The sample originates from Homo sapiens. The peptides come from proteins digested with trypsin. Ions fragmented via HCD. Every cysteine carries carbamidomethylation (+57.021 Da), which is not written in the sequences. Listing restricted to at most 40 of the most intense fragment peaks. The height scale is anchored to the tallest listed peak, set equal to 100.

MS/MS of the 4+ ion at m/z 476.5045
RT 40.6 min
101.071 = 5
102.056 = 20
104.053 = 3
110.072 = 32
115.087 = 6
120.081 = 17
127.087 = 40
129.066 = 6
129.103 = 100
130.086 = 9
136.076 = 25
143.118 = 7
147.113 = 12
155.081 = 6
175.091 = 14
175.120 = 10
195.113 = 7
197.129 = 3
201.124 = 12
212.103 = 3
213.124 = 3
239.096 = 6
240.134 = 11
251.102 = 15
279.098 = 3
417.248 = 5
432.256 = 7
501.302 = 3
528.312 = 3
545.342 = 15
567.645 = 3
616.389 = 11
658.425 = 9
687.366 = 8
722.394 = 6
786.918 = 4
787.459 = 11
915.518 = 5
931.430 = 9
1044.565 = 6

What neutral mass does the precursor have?
The calculation (m/z − 1.00728) × 4 returns 1901.989 Da.

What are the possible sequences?
AMKEAAEKEQELLREK (confident)

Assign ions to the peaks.
129.103 y1-H2O, 102.056 E immonium, 545.342 y4, 175.091 a2, 147.113 y1, 787.459 y6, 658.425 y5, 130.086 y1-NH3, 432.256 y3, 1044.565 y8, 722.394 y12++, 915.518 y7, 101.071 Q immonium, 786.918 y13++, 567.645 y14+++, 104.053 M immonium, 528.312 y4-NH3

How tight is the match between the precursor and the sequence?
We calculate m/z 476.5043, so the error is +0.4 ppm.

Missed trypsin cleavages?
3 altogether: after K3, K8 and R14.

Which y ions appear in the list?
y1, y3, y4, y5, y6, y7, y8, y12, y13 and y14.

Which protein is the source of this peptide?
Guanylate-binding protein 4 (GBP4, Q96PP9), residues 508 to 523.